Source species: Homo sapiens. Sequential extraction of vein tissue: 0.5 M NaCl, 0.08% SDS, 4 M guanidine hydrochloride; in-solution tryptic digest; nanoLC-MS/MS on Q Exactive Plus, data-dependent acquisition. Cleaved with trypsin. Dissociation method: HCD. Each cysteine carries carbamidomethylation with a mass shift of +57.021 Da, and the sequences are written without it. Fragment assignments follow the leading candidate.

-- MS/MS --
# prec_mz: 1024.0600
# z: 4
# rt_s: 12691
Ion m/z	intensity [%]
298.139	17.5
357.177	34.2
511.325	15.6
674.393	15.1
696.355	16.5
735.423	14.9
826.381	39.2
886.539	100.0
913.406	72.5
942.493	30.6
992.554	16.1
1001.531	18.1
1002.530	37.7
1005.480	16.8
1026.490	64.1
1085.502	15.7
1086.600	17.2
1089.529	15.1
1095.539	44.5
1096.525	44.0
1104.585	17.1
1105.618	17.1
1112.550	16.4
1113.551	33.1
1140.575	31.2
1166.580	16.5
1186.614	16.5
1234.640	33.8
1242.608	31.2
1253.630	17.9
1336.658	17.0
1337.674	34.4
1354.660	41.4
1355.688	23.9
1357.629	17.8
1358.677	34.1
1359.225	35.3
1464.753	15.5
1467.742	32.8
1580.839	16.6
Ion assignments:
826.381  y7
913.406  y8
1026.490  y9
1253.630  y11
1354.660  y12
1467.742  y13
1580.839  y14
1104.585  y20++
886.539  b8
1336.658  y12-H2O
1002.530  y18-H2O++
357.177  internal GADI
Peptide: IVYKPVSVPGPTLETFVGADINTILITNLLSGMDYNVK with an M+1 precursor
Conf.: about even, 60%